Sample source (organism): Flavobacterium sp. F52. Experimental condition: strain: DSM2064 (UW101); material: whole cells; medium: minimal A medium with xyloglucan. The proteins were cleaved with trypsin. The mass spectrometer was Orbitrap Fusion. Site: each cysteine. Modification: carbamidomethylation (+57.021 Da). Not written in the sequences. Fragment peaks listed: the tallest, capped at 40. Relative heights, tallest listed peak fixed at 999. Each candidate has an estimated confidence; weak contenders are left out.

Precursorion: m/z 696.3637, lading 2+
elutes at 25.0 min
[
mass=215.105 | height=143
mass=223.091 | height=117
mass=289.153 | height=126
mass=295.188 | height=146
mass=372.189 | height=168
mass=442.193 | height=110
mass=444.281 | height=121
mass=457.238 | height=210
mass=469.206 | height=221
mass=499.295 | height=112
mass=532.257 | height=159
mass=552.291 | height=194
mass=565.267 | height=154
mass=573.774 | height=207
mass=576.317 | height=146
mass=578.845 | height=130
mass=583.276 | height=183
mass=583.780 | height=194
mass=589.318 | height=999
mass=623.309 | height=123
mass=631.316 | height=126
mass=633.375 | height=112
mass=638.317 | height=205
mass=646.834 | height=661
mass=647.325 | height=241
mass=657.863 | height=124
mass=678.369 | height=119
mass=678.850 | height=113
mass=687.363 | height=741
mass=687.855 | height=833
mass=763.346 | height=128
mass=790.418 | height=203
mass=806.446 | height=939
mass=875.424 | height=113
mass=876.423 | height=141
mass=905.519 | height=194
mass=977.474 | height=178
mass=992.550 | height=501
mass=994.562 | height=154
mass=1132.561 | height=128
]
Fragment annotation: y6 (806.446), y7 +V (905.519), y8 +S (992.550), y10++ +GQ (589.318), y11++ +D (646.834), b2 +VD (215.105), b11++ (623.309), y9-NH3++ (552.291), y11-NH3++ (638.317), b5-H2O (469.206), precursor-H2O++ (687.363), precursor-NH3++ (687.855), GQSV internal (372.189)
Proposed peptide: VDGQSVFNRLEK
Match confidence: very high, 99%
Elemental formula: C60H98N18O20
Error: -5.5 ppm
Share of listed intensity explained: 60%
Bond coverage: 6 of 11
Observed mass: 1390.713 Da
Stretches of unproven order: G3-Q4, F7-E11